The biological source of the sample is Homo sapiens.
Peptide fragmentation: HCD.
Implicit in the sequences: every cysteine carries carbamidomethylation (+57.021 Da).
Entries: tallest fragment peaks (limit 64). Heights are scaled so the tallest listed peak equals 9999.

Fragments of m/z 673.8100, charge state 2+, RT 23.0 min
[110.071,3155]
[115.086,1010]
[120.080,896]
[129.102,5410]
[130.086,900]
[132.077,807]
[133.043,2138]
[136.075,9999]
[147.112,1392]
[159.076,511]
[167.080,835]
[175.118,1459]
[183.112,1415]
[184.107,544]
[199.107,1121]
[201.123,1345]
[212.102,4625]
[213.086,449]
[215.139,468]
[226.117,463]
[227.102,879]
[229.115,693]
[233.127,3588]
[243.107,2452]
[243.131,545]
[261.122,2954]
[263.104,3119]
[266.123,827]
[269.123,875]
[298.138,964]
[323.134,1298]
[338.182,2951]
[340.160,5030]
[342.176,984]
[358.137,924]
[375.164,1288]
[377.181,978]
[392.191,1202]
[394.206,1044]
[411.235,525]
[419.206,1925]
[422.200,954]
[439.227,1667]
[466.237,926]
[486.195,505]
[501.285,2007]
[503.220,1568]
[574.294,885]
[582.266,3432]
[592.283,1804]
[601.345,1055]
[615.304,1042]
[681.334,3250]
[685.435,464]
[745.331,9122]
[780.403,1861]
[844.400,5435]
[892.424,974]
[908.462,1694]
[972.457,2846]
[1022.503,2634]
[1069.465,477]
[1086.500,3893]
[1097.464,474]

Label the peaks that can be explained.
136.08 -> Imm-Y, 184.11 -> internal-PN-CO, 199.11 -> y2-CH4SO, 212.10 -> internal-PN, 233.13 -> a2, 243.11 -> internal-NQ, 261.12 -> b2, 263.10 -> y2, 340.16 -> internal-PNQ, 342.18 -> internal-NQV, 358.14 -> b3-NH3, 375.16 -> b3, 419.21 -> y3, 439.23 -> internal-PNQV, 486.20 -> b4-NH3, 503.22 -> b4, 582.27 -> y4, 592.28 -> y9^2, 681.33 -> y5-CH4SO, 745.33 -> y5, 780.40 -> y6-CH4SO, 844.40 -> y6, 908.46 -> y7-CH4SO, 972.46 -> y7, 1022.50 -> y8-CH4SO, 1069.47 -> y8-NH3, 1086.50 -> y8

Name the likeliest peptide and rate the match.
YPNQVYYRPM[Oxidation]
Certainty: 0.90

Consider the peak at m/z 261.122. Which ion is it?
m/z 261.122 is labelled b2, which refers to the first 2 residues (YP), charge 1+.

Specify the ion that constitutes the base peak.
m/z: 136.075 | Ion: Imm-Y | Description: the immonium ion of tyrosine

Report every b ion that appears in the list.
b2, b3 and b4.

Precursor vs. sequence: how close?
Compared with the calculated m/z (673.8135), the error amounts to -5.2 ppm.